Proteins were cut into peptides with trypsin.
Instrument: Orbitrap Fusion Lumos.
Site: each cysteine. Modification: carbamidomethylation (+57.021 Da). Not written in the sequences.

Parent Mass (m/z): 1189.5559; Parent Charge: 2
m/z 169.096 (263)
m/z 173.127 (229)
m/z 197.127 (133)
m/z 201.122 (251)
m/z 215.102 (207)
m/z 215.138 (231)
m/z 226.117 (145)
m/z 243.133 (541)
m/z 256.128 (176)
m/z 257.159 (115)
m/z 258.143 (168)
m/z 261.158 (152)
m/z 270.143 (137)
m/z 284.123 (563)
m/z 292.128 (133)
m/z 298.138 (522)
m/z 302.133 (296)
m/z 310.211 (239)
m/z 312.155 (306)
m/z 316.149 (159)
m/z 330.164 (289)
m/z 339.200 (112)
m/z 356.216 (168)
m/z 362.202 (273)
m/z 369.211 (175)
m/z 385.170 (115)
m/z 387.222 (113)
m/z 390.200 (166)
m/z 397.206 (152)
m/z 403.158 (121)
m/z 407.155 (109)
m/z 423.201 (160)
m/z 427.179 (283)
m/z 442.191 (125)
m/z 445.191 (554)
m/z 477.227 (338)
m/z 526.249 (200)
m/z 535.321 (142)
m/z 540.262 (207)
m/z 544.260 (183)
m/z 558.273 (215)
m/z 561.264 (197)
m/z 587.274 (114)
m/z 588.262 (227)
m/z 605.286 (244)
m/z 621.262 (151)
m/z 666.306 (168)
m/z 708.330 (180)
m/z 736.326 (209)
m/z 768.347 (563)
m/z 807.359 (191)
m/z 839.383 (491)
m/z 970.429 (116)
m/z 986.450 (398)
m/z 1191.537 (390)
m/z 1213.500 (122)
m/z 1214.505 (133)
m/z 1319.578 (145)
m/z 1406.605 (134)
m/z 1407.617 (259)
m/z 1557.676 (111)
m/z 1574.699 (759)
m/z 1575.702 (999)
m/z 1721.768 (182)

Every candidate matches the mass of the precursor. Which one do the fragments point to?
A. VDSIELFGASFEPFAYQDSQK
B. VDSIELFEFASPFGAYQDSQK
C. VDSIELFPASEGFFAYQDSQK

C: VDSIELFPASEGFFAYQDSQK. Series b and y, matched ions: 11 for A, 10 for B and 13 for C.

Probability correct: 99%
Peak identities:
1575.702 y14 isotope
1574.699 y14
284.123 b3-H2O
768.347 y6
445.191 DSIE internal
298.138 DSI-H2O internal
839.383 y7
986.450 y8
477.227 y4
312.155 SIE-H2O internal
302.133 b3
330.164 SIE internal
362.202 y3
605.286 y5
588.262 y5-NH3
215.102 b2
526.249 b5-H2O
544.260 b5
1721.768 y15
256.128 PAS internal
258.143 y2-NH3
356.216 IEL internal
390.200 ELF internal
423.201 GFFA internal
316.149 DSI internal
397.206 b4-H2O
1319.578 y11
1406.605 y12
442.191 PASEG internal
385.170 PASE internal
257.159 y2-H2O
587.274 y5-H2O
1557.676 y14-NH3
407.155 YQD internal